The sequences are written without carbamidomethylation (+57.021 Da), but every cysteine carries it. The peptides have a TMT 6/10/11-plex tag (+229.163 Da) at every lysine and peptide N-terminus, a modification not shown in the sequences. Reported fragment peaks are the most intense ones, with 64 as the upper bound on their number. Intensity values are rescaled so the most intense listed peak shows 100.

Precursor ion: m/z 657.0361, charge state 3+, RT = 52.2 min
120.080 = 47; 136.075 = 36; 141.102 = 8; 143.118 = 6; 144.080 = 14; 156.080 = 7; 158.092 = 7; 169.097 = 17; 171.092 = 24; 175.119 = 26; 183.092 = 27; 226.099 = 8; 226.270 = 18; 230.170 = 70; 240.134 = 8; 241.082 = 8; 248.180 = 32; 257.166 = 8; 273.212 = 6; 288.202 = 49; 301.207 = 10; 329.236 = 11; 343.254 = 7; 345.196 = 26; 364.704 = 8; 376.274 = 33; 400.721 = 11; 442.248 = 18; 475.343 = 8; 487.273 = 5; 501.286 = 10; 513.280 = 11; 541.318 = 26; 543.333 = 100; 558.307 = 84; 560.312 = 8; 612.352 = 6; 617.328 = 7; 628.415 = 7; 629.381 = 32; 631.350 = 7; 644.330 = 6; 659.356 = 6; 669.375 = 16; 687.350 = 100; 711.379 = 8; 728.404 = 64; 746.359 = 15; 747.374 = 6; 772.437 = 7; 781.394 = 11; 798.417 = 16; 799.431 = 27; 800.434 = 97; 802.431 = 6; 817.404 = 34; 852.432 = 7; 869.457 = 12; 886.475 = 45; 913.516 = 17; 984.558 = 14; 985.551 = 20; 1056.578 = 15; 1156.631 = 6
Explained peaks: 687.350 = b_5 | 800.434 = b_6 | 558.307 = b_4 | 230.170 = whole tag | 728.404 = y_7 | 886.475 = y_9 | 799.431 = y_8 | 175.119 = y_1 | 985.551 = y_10 | 913.516 = b_7 | 1056.578 = y_11 | 984.558 = b_8 | 869.457 = y_9-NH3 | 364.704 = y_7^2 | 240.134 = internal-APA | 711.379 = y_7-NH3 | 560.312 = y_5 | 772.437 = a_6 | 158.092 = y_1-NH3 | 631.350 = y_6 | 659.356 = a_5 | 487.273 = b_3
Candidate: EAGAELLAVSAPALQGSR
Conf.: confident, 99%
Modified residues: only the fixed ones | Backbone bonds with an ion: 12 of 17 | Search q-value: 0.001 | Protein match: ATPase family gene 2 protein homolog B (AFG2B, Q9BVQ7) | Residues the ladder does not order: E1-G3, L14-S17

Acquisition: organism=Homo sapiens. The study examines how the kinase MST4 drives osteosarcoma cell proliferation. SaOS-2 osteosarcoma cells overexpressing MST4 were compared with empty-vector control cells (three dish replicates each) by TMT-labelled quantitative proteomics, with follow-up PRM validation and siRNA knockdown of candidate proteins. The sample: strain: SaOS-2; material: osteosarcoma cells; tmt mix: MST4 overexpression and empty vector control, three replicates each. Digestion protease: trypsin. The fragmentation method was HCD, and the measurements were made on Orbitrap Fusion.